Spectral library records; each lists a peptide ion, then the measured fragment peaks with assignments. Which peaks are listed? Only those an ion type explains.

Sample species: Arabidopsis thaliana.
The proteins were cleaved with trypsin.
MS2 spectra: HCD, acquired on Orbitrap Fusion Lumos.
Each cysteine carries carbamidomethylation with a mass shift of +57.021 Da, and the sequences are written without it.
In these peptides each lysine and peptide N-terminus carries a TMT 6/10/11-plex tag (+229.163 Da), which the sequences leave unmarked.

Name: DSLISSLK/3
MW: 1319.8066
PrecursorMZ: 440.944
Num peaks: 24
147.077 5 int. SS-CO
173.129 10 int. SL-CO
175.071 3 int. SS
183.113 3 int. SL-H2O
201.123 3 int. SL
230.170 38 whole tag
345.198 8 b1
376.276 78 y1
404.235 7 a2
414.220 3 b2-H2O
432.230 43 b2
489.360 33 y2
517.319 31 a3
527.303 6 b3-H2O
545.314 100 b3
576.392 20 y3
630.403 5 a4
645.414 3 y4-H2O
658.398 21 b4
663.424 33 y4
727.420 8 b5-H2O
745.431 6 b5
814.451 8 b6-H2O
832.460 3 b6
Estimated probability: 99%